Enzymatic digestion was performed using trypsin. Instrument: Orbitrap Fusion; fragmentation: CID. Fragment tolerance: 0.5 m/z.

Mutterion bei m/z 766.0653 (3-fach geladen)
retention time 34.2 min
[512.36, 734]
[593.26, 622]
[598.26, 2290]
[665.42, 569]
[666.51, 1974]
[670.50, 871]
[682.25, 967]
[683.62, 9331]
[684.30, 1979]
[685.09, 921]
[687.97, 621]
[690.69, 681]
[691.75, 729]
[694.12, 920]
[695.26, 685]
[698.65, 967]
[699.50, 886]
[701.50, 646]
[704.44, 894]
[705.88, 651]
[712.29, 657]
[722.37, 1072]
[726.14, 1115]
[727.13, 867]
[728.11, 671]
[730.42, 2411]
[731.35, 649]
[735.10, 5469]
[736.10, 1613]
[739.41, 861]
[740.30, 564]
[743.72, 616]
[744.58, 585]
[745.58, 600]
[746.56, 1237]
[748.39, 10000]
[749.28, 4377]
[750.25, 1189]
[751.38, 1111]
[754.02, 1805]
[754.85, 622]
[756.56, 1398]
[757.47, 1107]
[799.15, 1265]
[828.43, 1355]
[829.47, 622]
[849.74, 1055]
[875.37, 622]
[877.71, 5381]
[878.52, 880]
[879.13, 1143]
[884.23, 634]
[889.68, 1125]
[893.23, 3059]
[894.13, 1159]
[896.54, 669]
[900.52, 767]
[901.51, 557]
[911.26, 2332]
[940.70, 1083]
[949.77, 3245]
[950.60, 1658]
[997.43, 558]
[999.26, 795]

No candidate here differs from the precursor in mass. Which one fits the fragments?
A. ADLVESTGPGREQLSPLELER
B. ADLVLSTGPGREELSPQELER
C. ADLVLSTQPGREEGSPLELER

Best fit: C
Counting the matched b and y ions gives 8 for A, 10 for B and 14 for C.

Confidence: 99%
Labelled peaks:
| m/z | ion |
|---|---|
| 756.56 | y(6) |
| 900.52 | y(8) |
| 735.10 | y(13)(2+) |
| 799.15 | y(14)(2+) |
| 849.74 | y(15)(2+) |
| 893.23 | y(16)(2+) |
| 949.77 | y(17)(2+) |
| 999.26 | y(18)(2+) |
| 512.36 | b(5) |
| 828.43 | b(8) |
| 739.41 | y(6)-17 |
| 940.70 | b(18)(2+) or y(17)-18(2+) |
| 829.47 | b(8) isotope |
| 901.51 | y(8) isotope |